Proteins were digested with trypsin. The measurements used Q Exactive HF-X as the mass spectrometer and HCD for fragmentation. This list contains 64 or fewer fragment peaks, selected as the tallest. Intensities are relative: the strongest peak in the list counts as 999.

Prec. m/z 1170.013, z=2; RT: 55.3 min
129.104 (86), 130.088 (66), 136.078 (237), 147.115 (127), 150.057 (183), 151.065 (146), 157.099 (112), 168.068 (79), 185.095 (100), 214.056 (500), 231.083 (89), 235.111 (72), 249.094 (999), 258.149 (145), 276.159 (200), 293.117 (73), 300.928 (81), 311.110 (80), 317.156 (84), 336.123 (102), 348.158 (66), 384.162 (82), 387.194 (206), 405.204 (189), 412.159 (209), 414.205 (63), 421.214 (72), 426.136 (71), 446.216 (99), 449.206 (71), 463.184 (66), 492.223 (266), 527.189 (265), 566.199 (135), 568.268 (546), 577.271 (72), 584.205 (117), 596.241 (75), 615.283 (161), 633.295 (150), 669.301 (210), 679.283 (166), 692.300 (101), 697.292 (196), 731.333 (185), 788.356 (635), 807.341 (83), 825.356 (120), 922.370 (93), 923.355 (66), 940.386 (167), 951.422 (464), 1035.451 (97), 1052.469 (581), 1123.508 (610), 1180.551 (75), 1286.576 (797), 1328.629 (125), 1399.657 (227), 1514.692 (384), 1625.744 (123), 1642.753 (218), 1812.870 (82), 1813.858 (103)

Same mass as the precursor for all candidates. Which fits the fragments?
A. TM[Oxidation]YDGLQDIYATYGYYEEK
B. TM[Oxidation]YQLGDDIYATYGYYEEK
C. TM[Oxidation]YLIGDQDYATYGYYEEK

Option A. For the b and y ions, the match counts are 20 for A, 16 for B and 12 for C.

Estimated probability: 0.90
Fragment annotation:
* 129.104 = y1-H2O
* 130.088 = y1-NH3
* 136.078 = imm Y
* 147.115 = y1
* 185.095 = b2-CH4SO
* 231.083 = b2-H2O
* 235.111 = int. YA
* 249.094 = b2
* 258.149 = y2-H2O
* 276.159 = y2
* 293.117 = int. YE
* 311.110 = int. M[Oxidation]Y
* 336.123 = int. YDG
* 348.158 = b3-CH4SO
* 384.162 = a3
* 387.194 = y3-H2O
* 405.204 = y3
* 412.159 = b3
* 414.205 = int. DGLQ
* 426.136 = int. M[Oxidation]YD
* 449.206 = int. YDGL
* 527.189 = b4
* 566.199 = b5-H2O
* 568.268 = y4
* 584.205 = b5
* 633.295 = b6-CH4SO
* 669.301 = a6
* 679.283 = b6-H2O
* 697.292 = b6
* 731.333 = y5
* 788.356 = y6
* 807.341 = b7-H2O
* 825.356 = b7
* 922.370 = b8-H2O
* 923.355 = b8-NH3
* 940.386 = b8
* 951.422 = y7
* 1035.451 = b9-H2O
* 1052.469 = y8
* 1123.508 = y9
* 1286.576 = y10
* 1399.657 = y11
* 1514.692 = y12
* 1642.753 = y13
* 1812.870 = y15
* 1813.858 = y15 13C